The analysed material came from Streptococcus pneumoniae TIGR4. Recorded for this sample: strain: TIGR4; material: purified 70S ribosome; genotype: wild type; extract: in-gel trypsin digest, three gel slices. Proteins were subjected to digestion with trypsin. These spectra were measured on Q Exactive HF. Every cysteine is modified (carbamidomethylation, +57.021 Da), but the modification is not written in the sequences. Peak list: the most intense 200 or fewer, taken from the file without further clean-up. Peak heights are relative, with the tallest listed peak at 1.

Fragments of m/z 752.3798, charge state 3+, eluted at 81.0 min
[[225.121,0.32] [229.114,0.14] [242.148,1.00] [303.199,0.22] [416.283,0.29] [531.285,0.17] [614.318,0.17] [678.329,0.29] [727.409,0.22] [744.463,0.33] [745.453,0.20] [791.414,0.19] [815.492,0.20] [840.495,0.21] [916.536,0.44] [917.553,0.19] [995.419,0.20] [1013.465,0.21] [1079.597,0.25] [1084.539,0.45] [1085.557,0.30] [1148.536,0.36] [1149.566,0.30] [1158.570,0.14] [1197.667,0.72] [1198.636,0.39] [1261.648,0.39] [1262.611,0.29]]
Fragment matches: y9 = 916.54 | y7 = 744.46 | y4 = 416.28 | y10 = 1079.60 | y3 = 303.20 | b9 = 1013.47 | y8 = 815.49
Potential peptides: {"KATFDFSESYYTANTILGVK": "very likely"}
PTMs: none; Error: +0.8 ppm; Explained intensity: 23%; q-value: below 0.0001; Species: Streptococcus pneumoniae; Precursor neutral mass: 2254.118 Da